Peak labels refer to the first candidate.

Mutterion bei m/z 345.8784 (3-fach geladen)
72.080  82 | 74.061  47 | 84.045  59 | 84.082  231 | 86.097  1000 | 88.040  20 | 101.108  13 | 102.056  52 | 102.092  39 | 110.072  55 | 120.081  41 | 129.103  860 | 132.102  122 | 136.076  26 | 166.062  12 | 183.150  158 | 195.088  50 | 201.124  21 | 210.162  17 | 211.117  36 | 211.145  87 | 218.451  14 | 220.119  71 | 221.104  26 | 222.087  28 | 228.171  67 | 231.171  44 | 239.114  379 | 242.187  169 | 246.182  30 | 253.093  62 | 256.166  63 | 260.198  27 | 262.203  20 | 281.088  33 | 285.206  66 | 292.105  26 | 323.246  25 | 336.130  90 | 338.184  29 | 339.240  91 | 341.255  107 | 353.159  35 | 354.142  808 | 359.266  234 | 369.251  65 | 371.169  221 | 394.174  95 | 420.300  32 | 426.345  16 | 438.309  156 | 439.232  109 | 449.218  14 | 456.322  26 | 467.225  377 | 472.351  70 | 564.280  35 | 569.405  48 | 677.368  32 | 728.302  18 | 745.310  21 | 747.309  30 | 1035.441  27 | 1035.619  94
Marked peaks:
  72.08 imm(V)
  74.06 a1
  84.08 imm(K-NH3)
  86.10 imm(L/I)
  88.04 imm(D)
  101.11 imm(K)
  110.07 imm(H)
  132.10 y1
  183.15 int. IP-CO
  211.12 a2
  211.15 int. IP
  221.10 b2-H2O
  228.17 int. KV
  231.17 y2
  239.11 b2
  242.19 int. IK
  253.09 int. HD
  285.21 y5++
  336.13 b3-H2O
  339.24 int. PIK
  341.26 y3-H2O
  354.14 b3
  359.27 y3
  438.31 int. PIKV
  439.23 a4
  449.22 b4-H2O
  467.23 b4
  472.35 y4
  564.28 b5
  569.41 y5
  677.37 b6
  1035.62 parent
Peptide matches:
* THDIPIKVI	very strong
Modifications: none
Elemental formula: C48H82N12O13
Theoretical neutral mass: 1034.6124 Da
Explained intensity: 70%
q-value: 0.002
Source protein: Checkpoint protein HUS1 (HUS1, O60921)
Taxon: Homo sapiens
Stretches of unproven order: T1-H2

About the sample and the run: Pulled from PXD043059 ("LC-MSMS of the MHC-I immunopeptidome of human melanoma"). Derived from Homo sapiens. Conditions of this sample: extract: MHC class I immunoprecipitated peptides. Protease: none. Instrument used: orbitrap.